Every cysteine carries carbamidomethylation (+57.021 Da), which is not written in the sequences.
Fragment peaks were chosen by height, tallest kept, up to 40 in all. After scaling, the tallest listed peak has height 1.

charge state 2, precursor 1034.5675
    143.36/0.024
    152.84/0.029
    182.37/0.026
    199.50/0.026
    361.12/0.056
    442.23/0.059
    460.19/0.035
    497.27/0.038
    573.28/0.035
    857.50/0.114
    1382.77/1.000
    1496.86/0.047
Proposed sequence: VINDMIPVSELPFNVRPK
Confidence in the match: low, 60%
Could also be: none found
Precursor neutral mass: 2067.120 Da
Assignments:
- 857.50: y7+
- 1382.77: y12+
- 442.23: b4+
- 573.28: b5+
- 361.12: int NDM

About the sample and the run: Species in the dataset: Spodoptera frugiperda and Trichoplusia ni. Proteins were proteolysed with trypsin. Multiply charged fragments may be listed at their singly charged m/z, since the data were charge-deconvoluted.